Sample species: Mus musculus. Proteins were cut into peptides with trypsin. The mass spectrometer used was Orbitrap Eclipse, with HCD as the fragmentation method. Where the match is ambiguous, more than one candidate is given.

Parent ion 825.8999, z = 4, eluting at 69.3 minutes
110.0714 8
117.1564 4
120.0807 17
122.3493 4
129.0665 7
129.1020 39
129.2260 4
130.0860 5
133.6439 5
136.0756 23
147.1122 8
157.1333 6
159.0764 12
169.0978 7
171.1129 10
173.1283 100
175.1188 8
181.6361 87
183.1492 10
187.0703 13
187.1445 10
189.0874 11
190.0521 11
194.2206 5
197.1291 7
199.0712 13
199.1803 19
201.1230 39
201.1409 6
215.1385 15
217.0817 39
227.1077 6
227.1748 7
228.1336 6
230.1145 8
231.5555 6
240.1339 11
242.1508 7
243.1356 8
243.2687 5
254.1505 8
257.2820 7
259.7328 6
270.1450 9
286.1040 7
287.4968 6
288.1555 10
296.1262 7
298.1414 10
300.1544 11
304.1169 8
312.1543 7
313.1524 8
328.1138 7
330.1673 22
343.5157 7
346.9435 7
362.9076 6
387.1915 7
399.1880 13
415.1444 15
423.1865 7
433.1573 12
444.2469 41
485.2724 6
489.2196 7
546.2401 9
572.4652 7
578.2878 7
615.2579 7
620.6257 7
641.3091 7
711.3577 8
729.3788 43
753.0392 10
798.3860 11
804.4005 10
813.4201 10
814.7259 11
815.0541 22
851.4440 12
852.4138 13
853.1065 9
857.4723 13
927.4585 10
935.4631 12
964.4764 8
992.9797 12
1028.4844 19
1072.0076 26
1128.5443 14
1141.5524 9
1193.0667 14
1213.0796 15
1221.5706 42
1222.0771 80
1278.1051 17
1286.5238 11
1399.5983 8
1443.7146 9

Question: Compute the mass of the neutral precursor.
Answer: Applying (m/z − 1.00728) × 4 yields 3299.570 Da.

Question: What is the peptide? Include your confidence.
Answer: SLSESELIGELSADFDRSTYQDKPSTPAEK (confident, 99%)

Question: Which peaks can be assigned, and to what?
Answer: 173.13 -> a2, 1222.08 -> y22 2+ isotope, 729.38 -> y7, 1221.57 -> y22 2+, 444.25 -> y4, 217.08 -> SE internal, 129.10 -> y1-H2O, 201.12 -> b2, 1072.01 -> y19 2+, 136.08 -> imm Y, 815.05 -> y22 3+ isotope, 330.17 -> y3-NH3, 1028.48 -> y18 2+, 199.18 -> LI-CO internal, 120.08 -> imm F, 1278.11 -> y23 2+, 215.14 -> EL-CO internal, 1213.08 -> y22-NH3 2+, 1128.54 -> y20 2+, 1193.07 -> y21 2+, 199.07 -> SE-H2O internal, 399.19 -> b4-H2O, 852.41 -> y23 3+, 857.47 -> y8, 187.07 -> GE internal, 159.08 -> SA internal, 433.16 -> SESE internal, 992.98 -> y17 2+, 935.46 -> y16 2+, 189.09 -> ST internal, 300.15 -> IGE internal, 814.73 -> y22 3+, 288.16 -> b3, 171.11 -> IG internal, 804.40 -> y14 2+, 298.14 -> PAE internal, 270.15 -> b3-H2O, 711.36 -> y7-H2O, 147.11 -> y1, 243.14 -> EL internal, 615.26 -> b6-H2O, 169.10 -> PA internal, 227.17 -> LI internal, 130.09 -> y1-NH3

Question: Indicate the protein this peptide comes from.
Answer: Calpastatin (Cast, P51125), residues 442 to 471.

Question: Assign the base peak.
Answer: At m/z 173.1283: a2, corresponding to the first 2 residues (SL), charge 1+, minus CO.

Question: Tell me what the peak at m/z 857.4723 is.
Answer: Peak at m/z 857.4723, assigned y8: the last 8 residues (KPSTPAEK), charge 1+.

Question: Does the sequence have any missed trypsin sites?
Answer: It contains 1, located after R17.